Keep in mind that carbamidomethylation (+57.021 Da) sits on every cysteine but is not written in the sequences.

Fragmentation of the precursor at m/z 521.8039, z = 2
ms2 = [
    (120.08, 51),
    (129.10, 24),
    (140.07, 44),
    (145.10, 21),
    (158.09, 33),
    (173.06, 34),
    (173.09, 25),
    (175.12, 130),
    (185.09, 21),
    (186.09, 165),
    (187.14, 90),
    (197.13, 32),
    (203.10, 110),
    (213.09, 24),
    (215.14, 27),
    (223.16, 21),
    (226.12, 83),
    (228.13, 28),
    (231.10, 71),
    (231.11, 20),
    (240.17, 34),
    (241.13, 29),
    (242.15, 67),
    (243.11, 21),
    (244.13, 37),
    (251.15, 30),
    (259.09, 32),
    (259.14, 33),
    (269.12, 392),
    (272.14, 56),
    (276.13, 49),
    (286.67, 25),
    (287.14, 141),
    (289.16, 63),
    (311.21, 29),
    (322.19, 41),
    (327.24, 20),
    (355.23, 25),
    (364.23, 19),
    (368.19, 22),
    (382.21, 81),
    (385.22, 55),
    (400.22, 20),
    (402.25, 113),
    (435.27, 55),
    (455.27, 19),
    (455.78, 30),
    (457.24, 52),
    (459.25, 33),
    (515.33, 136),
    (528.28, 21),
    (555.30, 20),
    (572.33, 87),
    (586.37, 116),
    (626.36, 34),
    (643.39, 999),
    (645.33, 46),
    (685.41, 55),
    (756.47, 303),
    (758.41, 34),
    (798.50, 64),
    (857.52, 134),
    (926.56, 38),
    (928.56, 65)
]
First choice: [+43.0058]-AATLGAILNR
Estimated confidence: 0.99
Runners-up: none close
Formula: C44H79N15O14 | Precursor error: +0.1 ppm | Cleavages seen: 9 of 9 | From protein: Hexokinase-1 (HK1, P19367) | Taxon: Homo sapiens | Precursor neutral mass: 1041.593 Da
Fragment ions: 175.12 is y(1) | 289.16 is y(2) | 402.25 is y(3) | 515.33 is y(4) | 586.37 is y(5) | 643.39 is y(6) | 756.47 is y(7) | 857.52 is y(8) | 928.56 is y(9) | 186.09 is b(2) | 287.14 is b(3) | 400.22 is b(4) | 457.24 is b(5) | 528.28 is b(6) | 272.14 is y(2)-17 | 385.22 is y(3)-17 | 626.36 is y(6)-17 | 455.78 is y(9)-18^2 | 269.12 is b(3)-18 | 382.21 is b(4)-18 | 158.09 is a(2) | 259.14 is a(3) | 145.10 is AT-28 internal | 173.09 is AT internal | 187.14 is TL-28 internal | 197.13 is TL-18 internal | 215.14 is TL internal | 228.13 is LN internal | 242.15 is LGA internal | 355.23 is LGAI internal

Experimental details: Organism: Homo sapiens. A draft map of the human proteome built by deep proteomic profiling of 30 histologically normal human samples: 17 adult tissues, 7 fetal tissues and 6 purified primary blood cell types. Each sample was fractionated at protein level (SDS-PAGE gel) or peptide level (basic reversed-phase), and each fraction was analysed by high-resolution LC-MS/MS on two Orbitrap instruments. Sample details: clinical group: histologically normal; time: adult; material: CD4+ T cells; extract: basic reversed-phase peptide fractionation; method: basic reversed-phase fractionation, LTQ Orbitrap Elite; fraction: 14. The data were collected using HCD fragmentation.